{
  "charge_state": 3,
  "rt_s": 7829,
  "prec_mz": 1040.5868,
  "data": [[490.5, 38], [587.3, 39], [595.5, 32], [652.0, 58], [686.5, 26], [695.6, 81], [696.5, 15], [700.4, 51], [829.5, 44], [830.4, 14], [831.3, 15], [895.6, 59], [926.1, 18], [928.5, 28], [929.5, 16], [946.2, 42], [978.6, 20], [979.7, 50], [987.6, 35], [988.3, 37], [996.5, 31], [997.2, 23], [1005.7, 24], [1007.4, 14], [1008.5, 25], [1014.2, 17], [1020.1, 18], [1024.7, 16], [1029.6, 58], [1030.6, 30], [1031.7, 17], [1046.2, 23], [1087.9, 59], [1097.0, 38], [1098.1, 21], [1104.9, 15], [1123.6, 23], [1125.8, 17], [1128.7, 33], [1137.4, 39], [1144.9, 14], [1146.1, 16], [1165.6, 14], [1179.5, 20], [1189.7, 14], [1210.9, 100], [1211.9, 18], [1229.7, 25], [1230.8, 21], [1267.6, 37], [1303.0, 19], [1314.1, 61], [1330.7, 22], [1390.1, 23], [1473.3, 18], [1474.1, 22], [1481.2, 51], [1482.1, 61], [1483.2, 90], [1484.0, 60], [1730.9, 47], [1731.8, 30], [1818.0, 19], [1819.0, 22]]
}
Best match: [TMTpro]-ELK[TMTpro]PLLSPSSETTVTVELPEADR, probability 0.99
Chemical formula: C125[13C]14H233N29[15N]4O46; Monoisotopic mass: 3118.7259 Da; Error: +4.1 ppm; Share of listed intensity explained: 64%; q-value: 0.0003; Protein match: LysM and putative peptidoglycan-binding domain-containing protein 4 (LYSMD4, Q5XG99); Residues: 132-154; Measured neutral mass: 3118.739 Da; Order not fixed by the main ion series: E1-K3, P4-L5, P8-S10, P19-D22
Labelled peaks: b3 2+ = 490.5, y5 = 587.3, b5 2+ = 595.5, b6 2+ = 652.0, b7 2+ = 695.6, y6 = 700.4, y7 = 829.5, y7 isotope = 830.4, b10 2+ = 831.3, b11 2+ = 895.6, y8 = 928.5, y8 isotope = 929.5, b12 2+ = 946.2, b3 = 979.7, b13-H2O 2+ = 987.6, b13 2+ = 996.5, y9 = 1029.6, y9 isotope = 1030.6, b14 2+ = 1046.2, b15-H2O 2+ = 1087.9, b15 2+ = 1097.0, y10 = 1128.7, b16-H2O 2+ = 1137.4, b16 2+ = 1146.1, b5 = 1189.7, b17 2+ = 1210.9, y11 = 1229.7, y11 isotope = 1230.8, b18 2+ = 1267.6, b6 = 1303.0, y12 = 1330.7, b7 = 1390.1, b22 2+ = 1473.3, y16 = 1730.9, y16 isotope = 1731.8, y17 = 1818.0, y17 isotope = 1819.0

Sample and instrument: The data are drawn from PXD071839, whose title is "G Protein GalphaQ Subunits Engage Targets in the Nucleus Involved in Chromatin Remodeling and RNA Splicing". Sample origin: Homo sapiens. Recorded for this sample: strain: HEK293A; material: cells; extract: streptavidin pulldown of biotinylated proteins; multiplexed conditions: Galphaq(Q209L)-TurboID, Galphaq(wild type)-TurboID, TurboID-CaaX control. Digestion enzyme: trypsin. Recorded with CID fragmentation (instrument: Orbitrap Fusion). Fragment masses are of low resolution, good to about 0.5 m/z.